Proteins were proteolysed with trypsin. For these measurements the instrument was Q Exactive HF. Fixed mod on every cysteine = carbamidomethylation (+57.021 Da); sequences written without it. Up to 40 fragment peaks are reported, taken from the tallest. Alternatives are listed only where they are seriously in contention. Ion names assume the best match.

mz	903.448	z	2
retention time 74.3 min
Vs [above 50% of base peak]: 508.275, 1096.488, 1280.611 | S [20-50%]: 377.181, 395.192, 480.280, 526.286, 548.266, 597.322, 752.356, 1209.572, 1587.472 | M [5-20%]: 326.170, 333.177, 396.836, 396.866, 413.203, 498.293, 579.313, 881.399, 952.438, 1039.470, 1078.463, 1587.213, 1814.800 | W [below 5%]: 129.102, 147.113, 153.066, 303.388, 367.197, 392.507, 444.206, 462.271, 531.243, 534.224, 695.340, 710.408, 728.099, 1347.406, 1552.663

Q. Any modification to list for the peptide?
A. Yes; cyclisation to pyroglutamate on the N-terminus.

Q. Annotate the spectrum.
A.
1096.488,y11
1280.611,y13
508.275,b5-18
395.192,b4-18
597.322,b6
526.286,b5
1209.572,y12
548.266,y5
752.356,y7
413.203,b4
326.170,b3
881.399,y8
952.438,y9
498.293,a5
1039.470,y10
333.177,y3
579.313,b6-18
129.102,y1-18
710.408,b7
147.113,y1
531.243,y5-17
695.340,y6
444.206,y4-17

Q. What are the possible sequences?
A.
1. [Gln->pyro-Glu]-QLTSIAIGSAEGFSQADK - secure